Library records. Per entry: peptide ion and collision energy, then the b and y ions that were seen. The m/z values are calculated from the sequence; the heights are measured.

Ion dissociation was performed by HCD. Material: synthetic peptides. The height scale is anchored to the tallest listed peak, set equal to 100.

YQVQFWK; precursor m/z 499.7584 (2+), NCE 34
147.113, 39 "y1" / 292.129, 62 "b2" / 333.192, 62 "y2" / 391.198, 7 "b3" / 480.261, 50 "y3" / 608.319, 24 "y4" / 666.325, 2 "b5" / 707.388, 100 "y5"
835.446, 26 "y6"

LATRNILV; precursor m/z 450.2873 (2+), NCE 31
118.086, 26 "y1" / 185.128, 11 "b2" / 231.170, 14 "y2" / 278.664, 7 "b5²⁺" / 335.206, 4 "b6²⁺" / 442.277, 5 "b4" / 458.297, 2 "y4" / 556.320, 67 "b5"
614.398, 2 "y5" / 669.404, 100 "b6" / 715.446, 34 "y6" / 782.488, 28 "b7" / 786.483, 21 "y7"

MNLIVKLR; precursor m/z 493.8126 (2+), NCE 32
175.119, 12 "y1" / 246.091, 89 "b2" / 258.187, 2 "y4²⁺" / 288.203, 9 "y2" / 314.729, 6 "y5²⁺" / 359.175, 43 "b3" / 371.271, 19 "y6²⁺" / 416.298, 24 "y3"
428.292, 20 "y7²⁺" / 472.259, 4 "b4" / 515.366, 100 "y4" / 628.450, 89 "y5" / 741.535, 59 "y6" / 855.577, 34 "y7"

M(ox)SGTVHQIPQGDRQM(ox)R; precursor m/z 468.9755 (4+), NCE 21
235.075, 6 "b2" / 335.163, 22 "y8³⁺" / 379.169, 11 "b7²⁺" / 435.711, 6 "b8²⁺" / 461.230, 11 "y11³⁺" / 502.241, 100 "y8²⁺" / 546.943, 50 "y14³⁺" / 558.783, 11 "y9²⁺"
575.953, 61 "y15³⁺" / 622.812, 22 "y10²⁺"

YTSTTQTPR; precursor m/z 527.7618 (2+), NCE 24
265.118, 48 "b2" / 272.172, 10 "y2" / 301.666, 2 "y5²⁺" / 373.219, 10 "y3" / 395.706, 5 "y7²⁺" / 446.230, 4 "y8²⁺" / 453.198, 1 "b4" / 501.278, 12 "y4"
554.246, 1 "b5" / 602.326, 20 "y5" / 682.304, 2 "b6" / 703.373, 16 "y6" / 783.352, 2 "b7" / 790.405, 100 "y7" / 891.453, 14 "y8"

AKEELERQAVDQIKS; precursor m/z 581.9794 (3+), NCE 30
106.050, 1 "y1" / 200.139, 31 "b2" / 234.145, 38 "y2" / 329.182, 11 "b3" / 347.229, 5 "y3" / 428.730, 3 "b7²⁺" / 475.287, 7 "y4" / 492.759, 2 "b8²⁺"
522.793, 4 "y9²⁺" / 528.278, 10 "b9²⁺" / 571.309, 3 "b5" / 577.812, 11 "b10²⁺" / 587.315, 7 "y10²⁺" / 590.314, 6 "y5" / 635.325, 28 "b11²⁺" / 643.857, 24 "y11²⁺"
689.383, 3 "y6" / 699.355, 59 "b12²⁺" / 700.351, 19 "b6" / 708.378, 23 "y12²⁺" / 755.897, 24 "b13²⁺" / 760.420, 2 "y7" / 772.899, 100 "y13²⁺" / 836.947, 2 "y14²⁺"
1055.548, 1 "b9" / 1154.616, 1 "b10" / 1269.643, 2 "b11" / 1397.702, 3 "b12"

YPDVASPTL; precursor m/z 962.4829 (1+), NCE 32
233.150, 19 "y2" / 261.123, 14 "b2" / 330.202, 88 "y3" / 376.150, 100 "b3" / 417.234, 42 "y4" / 475.219, 59 "b4" / 488.271, 3 "y5" / 546.256, 46 "b5"
633.288, 50 "b6" / 730.341, 5 "b7" / 799.420, 11 "y8" / 831.388, 6 "b8"

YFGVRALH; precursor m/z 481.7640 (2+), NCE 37
156.077, 56 "y1" / 269.161, 5 "y2" / 311.139, 5 "b2" / 326.698, 3 "y6²⁺" / 340.198, 6 "y3" / 368.160, 4 "b3" / 400.232, 15 "y7²⁺" / 496.299, 7 "y4"
595.367, 5 "y5" / 623.330, 11 "b5" / 652.389, 100 "y6" / 694.367, 11 "b6" / 799.457, 58 "y7" / 807.451, 10 "b7"

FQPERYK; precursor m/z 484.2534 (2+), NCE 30
276.134, 24 "b2" / 346.690, 13 "y5²⁺" / 466.277, 2 "y3" / 595.320, 1 "y4" / 692.373, 100 "y5"

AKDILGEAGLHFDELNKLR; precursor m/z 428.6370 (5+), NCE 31
175.119, 29 "y1" / 200.139, 28 "b2" / 208.653, 3 "y3²⁺" / 265.674, 8 "y4²⁺" / 288.203, 31 "y2" / 315.166, 45 "b3" / 322.216, 12 "y5²⁺" / 386.737, 15 "y6²⁺"
391.212, 27 "y9³⁺" / 416.298, 31 "y3" / 428.250, 100 "b4" / 428.907, 7 "y10³⁺" / 444.251, 5 "y7²⁺" / 447.914, 22 "y11³⁺" / 471.593, 36 "y12³⁺" / 514.607, 2 "y13³⁺"
517.785, 33 "y8²⁺" / 530.341, 64 "y4" / 533.614, 11 "y14³⁺" / 537.279, 2 "b15³⁺" / 586.315, 94 "y9²⁺" / 598.356, 3 "b6" / 642.857, 10 "y10²⁺" / 671.367, 38 "y11²⁺"
684.351, 2 "b13²⁺" / 706.886, 83 "y12²⁺" / 772.468, 22 "y6" / 799.918, 6 "y14²⁺" / 887.495, 39 "y7" / 1034.563, 55 "y8" / 1171.622, 6 "y9"

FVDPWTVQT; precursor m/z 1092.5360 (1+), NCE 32
247.144, 22 "b2" / 248.124, 38 "y2" / 347.193, 9 "y3" / 362.171, 72 "b3" / 448.240, 14 "y4" / 459.224, 36 "b4" / 634.320, 7 "y5" / 645.303, 33 "b5"
731.372, 76 "y6" / 746.351, 100 "b6" / 845.419, 51 "b7" / 846.399, 5 "y7" / 973.478, 12 "b8"

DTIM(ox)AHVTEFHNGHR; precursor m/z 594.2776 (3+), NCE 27
175.119, 23 "y1" / 217.082, 25 "b2" / 330.166, 15 "b3" / 384.188, 43 "y6²⁺" / 483.242, 26 "y4" / 499.234, 24 "y8²⁺" / 548.768, 19 "y9²⁺" / 617.297, 47 "y10²⁺"
620.301, 14 "y5" / 652.816, 46 "y11²⁺" / 685.297, 12 "b6" / 726.333, 100 "y12²⁺" / 782.875, 63 "y13²⁺" / 997.460, 22 "y8" / 1014.456, 18 "b9" / 1161.525, 12 "b10"